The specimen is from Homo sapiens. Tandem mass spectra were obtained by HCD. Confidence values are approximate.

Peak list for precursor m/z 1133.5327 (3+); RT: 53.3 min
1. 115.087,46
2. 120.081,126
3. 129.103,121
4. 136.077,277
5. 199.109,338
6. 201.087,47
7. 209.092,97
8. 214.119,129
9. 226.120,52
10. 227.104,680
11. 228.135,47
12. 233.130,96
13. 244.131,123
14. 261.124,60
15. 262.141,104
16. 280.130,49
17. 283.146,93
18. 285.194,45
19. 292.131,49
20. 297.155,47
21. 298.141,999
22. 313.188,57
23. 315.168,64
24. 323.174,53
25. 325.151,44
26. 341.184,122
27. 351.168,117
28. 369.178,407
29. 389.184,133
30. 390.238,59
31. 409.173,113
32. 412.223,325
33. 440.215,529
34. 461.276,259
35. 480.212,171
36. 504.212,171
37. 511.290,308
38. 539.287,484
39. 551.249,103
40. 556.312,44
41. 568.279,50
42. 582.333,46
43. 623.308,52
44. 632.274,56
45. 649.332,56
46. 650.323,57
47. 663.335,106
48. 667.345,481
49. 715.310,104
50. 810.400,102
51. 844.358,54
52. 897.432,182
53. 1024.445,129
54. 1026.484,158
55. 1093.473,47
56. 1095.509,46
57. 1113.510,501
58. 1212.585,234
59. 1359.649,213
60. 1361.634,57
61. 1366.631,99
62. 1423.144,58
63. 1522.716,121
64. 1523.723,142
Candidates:
1) PEAAAVQPYQDQTYQSVYFVSESFSDAKDK - 99%
Formula: C152H220N36O53
Precursor error: +4.0 ppm
Intensity explained: 89%
Bonds covered: 17 of 29
From protein: Tyrosine 3-monooxygenase (TH, P07101)
Species: Homo sapiens
Residues whose order the peaks leave open: P1-E2, P8-V17, S25-D26, D29-K30
Peak labels: 120.081 is F immonium; 129.103 is y1-H2O; 136.077 is Y immonium; 199.109 is a2; 201.087 is int(EA); 209.092 is b2-H2O; 214.119 is int(AAA); 226.120 is int(QP); 227.104 is b2; 228.135 is int(VQ); 233.130 is int(PY-CO); 244.131 is y2-H2O; 261.124 is int(PY); 262.141 is y2; 280.130 is b3-H2O; 292.131 is int(YQ); 297.155 is int(QSV-H2O); 298.141 is b3; 313.188 is int(AAAV); 315.168 is int(QSV); 341.184 is a4; 351.168 is b4-H2O; 369.178 is b4; 389.184 is int(QPY); 390.238 is y3; 412.223 is a5; 440.215 is b5; 461.276 is y4; 480.212 is int(TYQS); 504.212 is int(PYQD); 511.290 is a6; 539.287 is b6; 632.274 is int(PYQDQ); 649.332 is b7-H2O; 650.323 is b7-NH3; 663.335 is y6; 667.345 is b7; 810.400 is y7; 897.432 is y8; 1026.484 is y9; 1095.509 is y10-H2O; 1113.510 is y10; 1212.585 is y11; 1359.649 is y12; 1366.631 is y23²⁺; 1522.716 is y13; 1523.723 is y13 isotope